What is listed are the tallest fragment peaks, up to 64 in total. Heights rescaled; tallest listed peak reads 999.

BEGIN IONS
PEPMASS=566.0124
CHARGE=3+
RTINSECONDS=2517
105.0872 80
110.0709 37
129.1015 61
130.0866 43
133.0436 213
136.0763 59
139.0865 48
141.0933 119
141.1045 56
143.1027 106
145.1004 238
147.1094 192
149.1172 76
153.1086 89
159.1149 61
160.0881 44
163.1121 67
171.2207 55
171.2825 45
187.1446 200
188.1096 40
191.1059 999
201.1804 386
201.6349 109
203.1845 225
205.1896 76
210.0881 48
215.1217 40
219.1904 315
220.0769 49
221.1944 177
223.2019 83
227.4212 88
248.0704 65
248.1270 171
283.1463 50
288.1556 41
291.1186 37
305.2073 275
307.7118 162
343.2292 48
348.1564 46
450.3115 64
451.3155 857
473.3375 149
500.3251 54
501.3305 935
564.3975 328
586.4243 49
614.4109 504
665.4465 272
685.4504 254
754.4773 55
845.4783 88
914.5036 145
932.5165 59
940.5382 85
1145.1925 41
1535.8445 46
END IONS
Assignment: [+304.2054]-PVIAC[+57.0215]SVTIK[+304.2054] 99%
Modified residues: an iTRAQ 8-plex tag on the N-terminus, carbamidomethylation on C5 and an iTRAQ 8-plex tag on K10
Molecular formula: C62[13C]14H134N18[15N]2O20S
Theoretical neutral mass: 1695.0214 Da
Mass error: -3.6 ppm
Share of listed intensity explained: 41%
Bonds covered: 8 of 9
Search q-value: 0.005
Neutral mass: 1695.015 Da
Interpreted peaks:
133.0436: imm. C(cam)
288.1556: internal SVT
451.3155: y1
473.3375: a2
501.3305: b2
564.3975: y2
586.4243: a3
614.4109: b3
665.4465: y3
685.4504: b4
845.4783: b5
914.5036: b6-H2O
932.5165: b6

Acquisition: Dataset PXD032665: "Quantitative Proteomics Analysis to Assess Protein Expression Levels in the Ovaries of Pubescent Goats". Species of origin: Capra hircus. The digestion used trypsin. Instrument for these spectra: Q Exactive HF.